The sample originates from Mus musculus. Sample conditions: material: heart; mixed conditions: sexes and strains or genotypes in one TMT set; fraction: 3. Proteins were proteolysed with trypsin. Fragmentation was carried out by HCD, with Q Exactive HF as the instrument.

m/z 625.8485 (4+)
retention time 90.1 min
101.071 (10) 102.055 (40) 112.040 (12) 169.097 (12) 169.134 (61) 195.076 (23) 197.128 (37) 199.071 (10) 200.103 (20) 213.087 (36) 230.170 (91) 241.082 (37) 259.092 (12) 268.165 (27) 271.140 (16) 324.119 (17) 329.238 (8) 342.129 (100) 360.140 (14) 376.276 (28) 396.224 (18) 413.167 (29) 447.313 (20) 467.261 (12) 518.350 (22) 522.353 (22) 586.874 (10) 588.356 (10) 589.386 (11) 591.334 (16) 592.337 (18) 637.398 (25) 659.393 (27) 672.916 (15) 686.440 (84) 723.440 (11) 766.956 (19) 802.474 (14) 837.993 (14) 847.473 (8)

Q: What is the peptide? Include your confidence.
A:
1. (ac)-SETAPVAQAASTATEK(tmt)PAAAK(tmt) [very high]

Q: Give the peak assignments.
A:
immonium Q: 101.071
a1: 102.055
int(AP): 169.097
int(PV-CO): 169.134
int(PV): 197.128
int(AQ): 200.103
tag ion: 230.170
b2-H2O: 241.082
b2: 259.092
int(APV): 268.165
int(AQA): 271.140
b3-H2O: 342.129
b3: 360.140
y1: 376.276
int(PVAQ): 396.224
b4-H2O: 413.167
y2: 447.313
int(PVAQA): 467.261
y3: 518.350
y6 2+: 522.353
y7 2+: 586.874
int(TEK(tmt)): 588.356
y4: 589.386
y8 2+: 637.398
int(ATEK(tmt)): 659.393
y9 2+: 672.916
y5: 686.440
y10 2+: 723.440
y11 2+: 766.956
y12 2+: 802.474
y13 2+: 837.993

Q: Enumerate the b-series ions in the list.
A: b2 and b3.

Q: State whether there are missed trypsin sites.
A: Zero missed sites.

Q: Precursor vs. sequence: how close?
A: By calculation the m/z is 625.8469, which means an error of +2.5 ppm.